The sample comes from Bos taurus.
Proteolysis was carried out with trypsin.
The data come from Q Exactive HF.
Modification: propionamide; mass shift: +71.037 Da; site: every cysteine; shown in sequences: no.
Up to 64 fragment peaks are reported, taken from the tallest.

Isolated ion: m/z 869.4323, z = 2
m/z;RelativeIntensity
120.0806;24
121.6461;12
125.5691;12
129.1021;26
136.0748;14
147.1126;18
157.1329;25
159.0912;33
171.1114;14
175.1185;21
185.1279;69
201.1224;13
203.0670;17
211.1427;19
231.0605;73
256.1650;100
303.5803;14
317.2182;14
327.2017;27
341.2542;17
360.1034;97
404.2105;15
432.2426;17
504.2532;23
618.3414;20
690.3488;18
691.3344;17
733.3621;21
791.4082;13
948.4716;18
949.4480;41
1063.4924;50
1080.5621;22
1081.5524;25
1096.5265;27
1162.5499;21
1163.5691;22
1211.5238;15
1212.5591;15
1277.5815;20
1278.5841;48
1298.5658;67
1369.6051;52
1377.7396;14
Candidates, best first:
#1 LAALASDFSEDTLQEK: 99%
Explained intensity: 43%; Cleavages seen: 11 of 15; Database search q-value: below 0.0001; Protein: Nuclear pore complex protein Nup133 (NUP133, F1MM55); Order not fixed by the main ion series: L1-A2, S9-E10, T12-L13, Q14-E15
Annotation:
147.1126 y1+ +K
404.2105 y3+ +QE
618.3414 y5+ +TL
733.3621 y6+ +D
949.4480 y8+ +SE
1096.5265 y9+ +F
1211.5238 y10+ +D
1298.5658 y11+ +S
1369.6051 y12+ +A
185.1279 b2+ +LA
256.1650 b3+ +A
129.1021 y1-H2O+
157.1329 a2+
327.2017 AALA internal
120.0806 immonium F